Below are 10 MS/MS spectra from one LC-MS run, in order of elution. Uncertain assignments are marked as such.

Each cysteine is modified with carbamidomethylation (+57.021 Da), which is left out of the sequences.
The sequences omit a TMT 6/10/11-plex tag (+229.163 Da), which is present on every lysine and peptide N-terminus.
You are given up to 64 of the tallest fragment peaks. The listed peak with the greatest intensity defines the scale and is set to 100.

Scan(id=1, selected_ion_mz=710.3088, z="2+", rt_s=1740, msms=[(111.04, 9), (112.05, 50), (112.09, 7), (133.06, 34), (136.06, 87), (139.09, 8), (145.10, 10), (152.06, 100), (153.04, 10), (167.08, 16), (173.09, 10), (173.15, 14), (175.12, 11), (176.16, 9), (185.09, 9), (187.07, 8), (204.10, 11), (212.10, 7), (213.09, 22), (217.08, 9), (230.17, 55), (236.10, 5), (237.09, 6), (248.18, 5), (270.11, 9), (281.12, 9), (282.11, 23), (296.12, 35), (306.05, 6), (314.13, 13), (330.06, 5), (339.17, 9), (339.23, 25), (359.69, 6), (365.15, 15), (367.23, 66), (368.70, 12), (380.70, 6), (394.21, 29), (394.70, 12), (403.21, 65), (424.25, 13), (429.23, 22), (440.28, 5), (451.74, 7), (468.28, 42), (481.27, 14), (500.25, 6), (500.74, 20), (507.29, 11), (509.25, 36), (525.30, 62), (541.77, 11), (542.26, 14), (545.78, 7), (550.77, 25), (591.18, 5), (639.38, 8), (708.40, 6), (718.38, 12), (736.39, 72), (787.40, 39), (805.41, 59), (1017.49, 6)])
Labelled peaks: b5 at 736.39; b1 at 367.23; b6-H3PO4²⁺ at 403.21; b3 at 525.30; b6-H3PO4 at 805.41; cleaved tag at 230.17; b2 at 468.28; b8-H3PO4²⁺ at 509.25; PDT-H2O internal at 296.12; y1 at 133.06; a1 at 339.23; PDT internal at 314.13; b5²⁺ at 368.70; b5-H2O at 718.38; b3-H2O at 507.29; y2 at 204.10; y2-NH3 at 187.07; b7-H3PO4²⁺ at 451.74; b8-H3PO4 at 1017.49; b5-H2O²⁺ at 359.69; a2 at 440.28; PNS(+79.97)PD internal at 591.18
Rank 1: HTGPNS(+79.97)PDTAN (99%)
Peptide ends: one end was not made by the enzyme

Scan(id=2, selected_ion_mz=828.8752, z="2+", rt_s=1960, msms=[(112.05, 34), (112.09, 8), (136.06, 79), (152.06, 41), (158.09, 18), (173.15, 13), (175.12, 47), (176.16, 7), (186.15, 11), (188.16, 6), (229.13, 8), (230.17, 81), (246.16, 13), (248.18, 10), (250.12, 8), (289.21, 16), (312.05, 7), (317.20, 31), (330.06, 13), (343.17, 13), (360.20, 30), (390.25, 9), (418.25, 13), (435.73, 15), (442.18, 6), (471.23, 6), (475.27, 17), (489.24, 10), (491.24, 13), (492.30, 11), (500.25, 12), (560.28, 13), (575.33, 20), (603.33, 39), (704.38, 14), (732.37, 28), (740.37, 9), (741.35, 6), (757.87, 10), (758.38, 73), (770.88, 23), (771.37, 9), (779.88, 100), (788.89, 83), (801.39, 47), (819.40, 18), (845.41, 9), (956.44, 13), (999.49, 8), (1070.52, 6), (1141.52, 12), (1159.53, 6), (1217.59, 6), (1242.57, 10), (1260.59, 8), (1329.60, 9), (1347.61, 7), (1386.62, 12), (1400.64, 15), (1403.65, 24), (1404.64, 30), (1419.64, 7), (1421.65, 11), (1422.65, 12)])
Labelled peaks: p-H3PO4²⁺ at 779.88; cleaved tag at 230.17; y7 at 758.38; y1 at 175.12; b6-H3PO4 at 801.39; b4 at 603.33; b1 at 317.20; y3 at 360.20; b5 at 732.37; a4 at 575.33; y1-NH3 at 158.09; b3 at 475.27; a1 at 289.21; a5 at 704.38; y9-H3PO4 at 956.44; y3-NH3 at 343.17; b2 at 418.25; y5 at 560.28; y2 at 246.16; y11-H3PO4 at 1141.52; y4 at 489.24; y12-H3PO4 at 1242.57; a2 at 390.25; y7-H2O at 740.37; b8-H3PO4 at 999.49; imm. R-NH3 at 112.09; y2-NH3 at 229.13; y7-NH3 at 741.35; b9-H3PO4 at 1070.52; y4-H2O at 471.23
Rank 1: STGQES(+79.97)PTAENAR (95%)
Peptide ends: one end was not made by the enzyme

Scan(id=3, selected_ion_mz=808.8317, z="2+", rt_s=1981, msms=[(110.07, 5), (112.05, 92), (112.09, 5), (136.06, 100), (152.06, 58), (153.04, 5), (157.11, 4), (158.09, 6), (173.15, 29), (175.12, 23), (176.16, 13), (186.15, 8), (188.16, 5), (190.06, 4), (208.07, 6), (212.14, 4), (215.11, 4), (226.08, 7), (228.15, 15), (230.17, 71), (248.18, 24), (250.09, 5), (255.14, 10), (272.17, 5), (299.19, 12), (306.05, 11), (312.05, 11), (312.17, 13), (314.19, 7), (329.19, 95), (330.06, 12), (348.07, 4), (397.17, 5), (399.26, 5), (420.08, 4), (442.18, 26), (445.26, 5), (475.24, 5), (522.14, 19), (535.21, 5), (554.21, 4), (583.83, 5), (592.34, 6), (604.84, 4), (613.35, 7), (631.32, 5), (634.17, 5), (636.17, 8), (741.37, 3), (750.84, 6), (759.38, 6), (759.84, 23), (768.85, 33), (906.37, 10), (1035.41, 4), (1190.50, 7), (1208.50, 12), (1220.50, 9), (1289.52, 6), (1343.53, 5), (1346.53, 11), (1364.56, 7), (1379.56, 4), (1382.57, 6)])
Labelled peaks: y3 at 329.19; cleaved tag at 230.17; y1 at 175.12; p-H3PO4²⁺ at 759.84; y3-NH3 at 312.17; y2-NH3 at 255.14; y9 at 906.37; y13 at 1220.50; b11-H3PO4 at 1190.50; y1-NH3 at 158.09; imm. R-NH3 at 112.09; y2 at 272.17; b1 at 397.17; y1-H2O at 157.11; y10 at 1035.41; b7-H3PO4 at 741.37
Rank 1: S(+79.97)GAGEGASCSDGPR (90%)
Peptide ends: one end was not made by the enzyme

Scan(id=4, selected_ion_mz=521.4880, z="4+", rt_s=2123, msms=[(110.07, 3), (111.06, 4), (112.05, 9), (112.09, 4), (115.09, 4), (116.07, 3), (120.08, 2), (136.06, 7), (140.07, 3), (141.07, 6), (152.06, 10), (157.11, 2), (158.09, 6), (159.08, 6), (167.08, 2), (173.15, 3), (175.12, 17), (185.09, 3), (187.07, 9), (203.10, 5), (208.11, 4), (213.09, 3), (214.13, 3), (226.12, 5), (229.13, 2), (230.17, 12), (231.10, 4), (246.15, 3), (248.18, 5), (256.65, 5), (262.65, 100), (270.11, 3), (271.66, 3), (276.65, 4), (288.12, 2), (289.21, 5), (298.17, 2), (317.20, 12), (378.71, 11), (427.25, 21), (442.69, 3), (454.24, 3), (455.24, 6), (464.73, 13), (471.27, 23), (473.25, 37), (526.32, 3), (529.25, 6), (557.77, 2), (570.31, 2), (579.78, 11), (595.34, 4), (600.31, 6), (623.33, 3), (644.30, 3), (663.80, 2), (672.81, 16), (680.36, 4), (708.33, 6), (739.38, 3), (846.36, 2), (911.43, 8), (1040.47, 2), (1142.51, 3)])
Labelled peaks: b3-H3PO4 at 473.25; y4 at 471.27; y1 at 175.12; y12²⁺ at 672.81; y8²⁺ at 464.73; cleaved tag at 230.17; b1 at 317.20; y6²⁺ at 378.71; y10²⁺ at 579.78; GE internal at 187.07; y8-NH3 at 911.43; y13²⁺ at 708.33; y5 at 600.31; GE-CO internal at 159.08; y9²⁺ at 529.25; y1-NH3 at 158.09; ET-CO internal at 203.10; a1 at 289.21; PQ internal at 226.12; imm. R-NH3 at 112.09; ET internal at 231.10; ET-H2O internal at 213.09; GET-H2O internal at 270.11; y6-NH3 at 739.38; y4-NH3 at 454.24; y2 at 246.15; y11²⁺ at 644.30; b14-H2O²⁺ at 846.36; b4-H3PO4 at 570.31; y12-H2O²⁺ at 663.80; y9-NH3 at 1040.47; y2-NH3 at 229.13; GET internal at 288.12; y1-H2O at 157.11
Rank 1: SSS(+79.97)PAGETEGDREPQAR (75%) or SS(+79.97)SPAGETEGDREPQAR (20%)

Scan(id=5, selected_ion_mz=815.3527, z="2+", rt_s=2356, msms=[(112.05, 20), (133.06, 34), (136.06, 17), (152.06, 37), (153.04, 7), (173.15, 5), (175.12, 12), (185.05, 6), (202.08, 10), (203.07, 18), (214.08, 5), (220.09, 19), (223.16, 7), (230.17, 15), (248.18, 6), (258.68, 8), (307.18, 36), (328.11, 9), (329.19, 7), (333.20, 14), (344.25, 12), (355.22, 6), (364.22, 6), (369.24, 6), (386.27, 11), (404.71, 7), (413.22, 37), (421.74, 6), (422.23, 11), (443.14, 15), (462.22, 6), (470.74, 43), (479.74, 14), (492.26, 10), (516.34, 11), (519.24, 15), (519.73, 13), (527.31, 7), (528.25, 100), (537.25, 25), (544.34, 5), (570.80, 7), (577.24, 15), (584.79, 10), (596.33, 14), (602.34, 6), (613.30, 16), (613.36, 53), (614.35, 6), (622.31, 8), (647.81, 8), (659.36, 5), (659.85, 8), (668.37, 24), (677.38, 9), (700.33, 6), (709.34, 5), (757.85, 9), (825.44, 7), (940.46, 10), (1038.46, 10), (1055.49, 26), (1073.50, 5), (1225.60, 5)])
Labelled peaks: b8-H3PO4²⁺ at 528.25; b4-H3PO4 at 613.36; b7-H3PO4²⁺ at 470.74; b6-H3PO4²⁺ at 413.22; y1 at 133.06; b8-H3PO4 at 1055.49; y2 at 220.09; y2-NH3 at 203.07; b10-H3PO4²⁺ at 613.30; b8²⁺ at 577.24; cleaved tag at 230.17; PDDD internal at 443.14; b7²⁺ at 519.73; b1 at 386.27; a3 at 516.34; b9-H3PO4²⁺ at 584.79; b7-H3PO4 at 940.46; y2-H2O at 202.08; b7 at 1038.46; b3-NH3 at 527.31; b6-H3PO4 at 825.44; b6²⁺ at 462.22; b12-H3PO4²⁺ at 700.33; b10-H3PO4 at 1225.60; b3 at 544.34
Rank 1: RSAS(+79.97)PDDDLGSSN (99%)
Peptide ends: one end was not made by the enzyme

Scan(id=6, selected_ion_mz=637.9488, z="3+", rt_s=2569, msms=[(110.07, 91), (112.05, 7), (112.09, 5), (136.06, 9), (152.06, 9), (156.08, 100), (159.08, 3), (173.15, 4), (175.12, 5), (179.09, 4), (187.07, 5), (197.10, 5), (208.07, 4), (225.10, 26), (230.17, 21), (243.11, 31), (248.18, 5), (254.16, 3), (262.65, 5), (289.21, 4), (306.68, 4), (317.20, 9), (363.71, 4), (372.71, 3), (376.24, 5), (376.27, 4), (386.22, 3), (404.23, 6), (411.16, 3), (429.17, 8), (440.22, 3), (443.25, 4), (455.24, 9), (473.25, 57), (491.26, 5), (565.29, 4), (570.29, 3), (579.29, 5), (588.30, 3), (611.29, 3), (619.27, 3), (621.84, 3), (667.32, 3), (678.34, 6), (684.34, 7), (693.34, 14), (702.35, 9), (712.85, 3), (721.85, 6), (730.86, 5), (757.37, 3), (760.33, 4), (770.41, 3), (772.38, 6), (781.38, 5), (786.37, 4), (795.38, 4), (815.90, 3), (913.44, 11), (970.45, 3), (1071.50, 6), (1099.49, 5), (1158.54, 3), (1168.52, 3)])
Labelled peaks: y1 at 156.08; imm. H at 110.07; b3-H2O at 473.25; y2 at 243.11; y2-H2O at 225.10; cleaved tag at 230.17; b12-H3PO4²⁺ at 693.34; b1 at 317.20; y4 at 429.17; b13-H3PO4²⁺ at 721.85; b2 at 404.23; GE internal at 187.07; b3 at 491.26; imm. R-NH3 at 112.09; b10-H3PO4²⁺ at 579.29; a2 at 376.24; a1 at 289.21; b14-H3PO4²⁺ at 786.37; b5-H2O²⁺ at 363.71; b2-H2O at 386.22; PRGE internal at 440.22; GE-CO internal at 159.08; b5²⁺ at 372.71; y4-H2O at 411.16; b9 at 1168.52; b10-H2O²⁺ at 619.27; PR internal at 254.16
Rank 1: SSSPRGEAS(+79.97)SLN(+0.98)GESH (90%)

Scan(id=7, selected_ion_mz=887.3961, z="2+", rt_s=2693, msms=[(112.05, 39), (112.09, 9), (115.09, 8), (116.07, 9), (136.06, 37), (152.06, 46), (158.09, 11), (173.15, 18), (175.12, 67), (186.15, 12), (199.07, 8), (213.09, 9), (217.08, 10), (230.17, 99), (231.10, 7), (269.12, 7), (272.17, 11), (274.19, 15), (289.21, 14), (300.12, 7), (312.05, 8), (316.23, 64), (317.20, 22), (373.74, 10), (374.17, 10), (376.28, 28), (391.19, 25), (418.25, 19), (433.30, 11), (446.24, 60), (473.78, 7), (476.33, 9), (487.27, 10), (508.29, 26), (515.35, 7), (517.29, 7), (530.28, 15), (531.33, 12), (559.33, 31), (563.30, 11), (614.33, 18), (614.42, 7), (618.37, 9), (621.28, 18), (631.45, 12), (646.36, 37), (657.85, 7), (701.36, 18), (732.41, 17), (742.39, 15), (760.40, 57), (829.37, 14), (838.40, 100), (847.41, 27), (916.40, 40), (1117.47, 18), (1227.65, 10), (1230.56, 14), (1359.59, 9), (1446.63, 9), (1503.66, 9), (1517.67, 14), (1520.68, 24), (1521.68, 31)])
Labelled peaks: p-H3PO4²⁺ at 838.40; cleaved tag at 230.17; y1 at 175.12; b2 at 446.24; b5 at 760.40; y8-H3PO4 at 916.40; b4 at 646.36; b3 at 559.33; y3 at 391.19; b1 at 317.20; a2 at 418.25; y5 at 621.28; y10-H3PO4 at 1117.47; a5 at 732.41; b5-H2O at 742.39; a1 at 289.21; y11-H3PO4 at 1230.56; a3 at 531.33; y1-NH3 at 158.09; y3-NH3 at 374.17; ES internal at 217.08; a4 at 618.37; y12-H3PO4 at 1359.59; imm. R-NH3 at 112.09; ET-H2O internal at 213.09; ES-H2O internal at 199.07; ET internal at 231.10
Rank 1: SELSNPS(+79.97)ETESER (98%)
Peptide ends: one end was not made by the enzyme

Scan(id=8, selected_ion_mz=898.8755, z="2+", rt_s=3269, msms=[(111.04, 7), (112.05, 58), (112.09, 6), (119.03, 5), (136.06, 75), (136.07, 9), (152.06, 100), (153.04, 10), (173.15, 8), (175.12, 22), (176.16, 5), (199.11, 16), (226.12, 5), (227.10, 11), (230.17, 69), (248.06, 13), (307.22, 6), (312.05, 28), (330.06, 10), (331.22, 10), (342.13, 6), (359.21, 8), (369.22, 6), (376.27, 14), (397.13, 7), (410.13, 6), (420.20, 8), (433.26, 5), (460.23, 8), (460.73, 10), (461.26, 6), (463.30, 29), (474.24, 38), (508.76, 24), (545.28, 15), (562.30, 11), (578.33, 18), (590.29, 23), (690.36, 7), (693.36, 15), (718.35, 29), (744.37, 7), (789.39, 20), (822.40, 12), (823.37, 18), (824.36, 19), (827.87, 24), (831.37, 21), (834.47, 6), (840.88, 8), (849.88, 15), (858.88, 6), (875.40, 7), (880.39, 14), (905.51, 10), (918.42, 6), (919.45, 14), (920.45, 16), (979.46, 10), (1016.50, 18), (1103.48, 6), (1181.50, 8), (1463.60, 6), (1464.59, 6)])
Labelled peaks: cleaved tag at 230.17; b2 at 474.24; y1 at 175.12; b5 13C at 824.36; b5 at 823.37; b3 at 545.28; b6 at 880.39; b7 at 979.46; a1 at 331.22; imm. Y at 136.07; y3 at 420.20; b1 at 359.21; y8-H3PO4 at 875.40; imm. R-NH3 at 112.09
Rank 1: EDAYDGVTS(+79.97)ENMR with an M+1 precursor (60%) or EDAYDGVT(+79.97)SENMR with an M+1 precursor (35%)

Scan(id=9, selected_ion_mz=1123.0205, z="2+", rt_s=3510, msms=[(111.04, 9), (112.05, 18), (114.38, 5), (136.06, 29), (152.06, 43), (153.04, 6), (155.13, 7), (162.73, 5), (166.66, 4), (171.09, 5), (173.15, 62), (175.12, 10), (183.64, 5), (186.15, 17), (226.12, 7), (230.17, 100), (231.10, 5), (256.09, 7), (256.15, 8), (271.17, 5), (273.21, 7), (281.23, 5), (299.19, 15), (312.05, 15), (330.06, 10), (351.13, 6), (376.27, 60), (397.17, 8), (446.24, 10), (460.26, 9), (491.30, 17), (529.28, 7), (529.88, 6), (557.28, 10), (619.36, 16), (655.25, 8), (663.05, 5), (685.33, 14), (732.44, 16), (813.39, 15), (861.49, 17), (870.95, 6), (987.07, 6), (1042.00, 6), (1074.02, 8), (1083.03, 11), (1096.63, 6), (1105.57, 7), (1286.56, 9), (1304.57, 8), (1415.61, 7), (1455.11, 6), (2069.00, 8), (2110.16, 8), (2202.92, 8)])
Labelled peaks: cleaved tag at 230.17; y1 at 376.27; y5 at 861.49; y2 at 491.30; y4 at 732.44; y3 at 619.36; b5-H3PO4 at 813.39; b4-H3PO4 at 685.33; b3-H3PO4 at 557.28; b9-H3PO4 at 1286.56; b1 at 397.17; p-H3PO4²⁺ at 1074.02; b3 at 655.25; y7 at 1105.57; b10-H3PO4 at 1415.61
Rank 1: S(+79.97)EEQQQTEDELQDK (99%)
Peptide ends: one end was not made by the enzyme

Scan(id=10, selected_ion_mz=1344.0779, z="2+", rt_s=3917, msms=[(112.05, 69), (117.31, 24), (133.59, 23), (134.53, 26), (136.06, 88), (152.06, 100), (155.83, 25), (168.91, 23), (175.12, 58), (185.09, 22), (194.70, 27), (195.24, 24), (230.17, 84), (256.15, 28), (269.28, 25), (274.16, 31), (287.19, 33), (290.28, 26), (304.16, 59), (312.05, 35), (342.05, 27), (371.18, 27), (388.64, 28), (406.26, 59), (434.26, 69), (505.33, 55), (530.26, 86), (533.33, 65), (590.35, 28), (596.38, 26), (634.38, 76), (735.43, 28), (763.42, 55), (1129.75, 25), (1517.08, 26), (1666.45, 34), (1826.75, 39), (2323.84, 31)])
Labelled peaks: y4 at 530.26; cleaved tag at 230.17; b4 at 634.38; b2 at 434.26; b3 at 533.33; y2 at 304.16; a2 at 406.26; y1 at 175.12; a3 at 505.33; b5 at 763.42; y15-H3PO4 at 1826.75; b1 at 287.19; a5 at 735.43
Rank 1: GFVTEPQEES(+79.97)EEEVEEPEER (90%)
Peptide ends: one end was not made by the enzyme

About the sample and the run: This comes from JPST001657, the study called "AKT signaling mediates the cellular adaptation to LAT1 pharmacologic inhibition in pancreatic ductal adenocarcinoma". The biological source of the sample is Homo sapiens. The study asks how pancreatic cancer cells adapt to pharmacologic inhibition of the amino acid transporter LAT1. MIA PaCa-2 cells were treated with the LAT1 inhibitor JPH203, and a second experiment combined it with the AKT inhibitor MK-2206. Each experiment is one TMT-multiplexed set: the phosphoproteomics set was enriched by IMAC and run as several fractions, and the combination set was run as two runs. Proteolytic enzyme: trypsin. MS instrument: Q Exactive.